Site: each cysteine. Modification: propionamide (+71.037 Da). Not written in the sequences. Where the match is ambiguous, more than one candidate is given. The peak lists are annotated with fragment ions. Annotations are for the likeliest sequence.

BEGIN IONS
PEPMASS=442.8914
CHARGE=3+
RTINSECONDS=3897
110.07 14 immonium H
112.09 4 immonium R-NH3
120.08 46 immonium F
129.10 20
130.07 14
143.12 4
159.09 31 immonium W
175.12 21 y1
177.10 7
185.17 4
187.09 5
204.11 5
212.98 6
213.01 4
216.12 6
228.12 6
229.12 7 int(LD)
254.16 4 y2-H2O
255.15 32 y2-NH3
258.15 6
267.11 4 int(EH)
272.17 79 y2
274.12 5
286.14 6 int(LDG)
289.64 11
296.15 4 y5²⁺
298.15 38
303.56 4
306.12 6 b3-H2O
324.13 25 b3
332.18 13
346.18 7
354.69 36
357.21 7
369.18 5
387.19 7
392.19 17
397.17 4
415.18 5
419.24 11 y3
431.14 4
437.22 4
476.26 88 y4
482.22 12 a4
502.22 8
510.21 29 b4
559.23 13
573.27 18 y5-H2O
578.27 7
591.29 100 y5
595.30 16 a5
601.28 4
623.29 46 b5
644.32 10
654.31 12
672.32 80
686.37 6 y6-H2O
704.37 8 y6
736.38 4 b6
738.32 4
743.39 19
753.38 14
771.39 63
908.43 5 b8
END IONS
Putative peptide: GEHWLLDGFPR
Reliability: 99%
PTMs: none | Chemical formula: C62H87N17O16 | Share of listed intensity explained: 56% | Bond coverage: 8 of 10 | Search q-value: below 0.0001 | Precursor neutral mass: 1325.652 Da

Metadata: The sample is from Bos taurus. The sample: strain: German Holstein; material: kidney cortex and medulla; medium: total mixed ration, 15% crude protein. Protease: trypsin. Instrument | Q Exactive HF.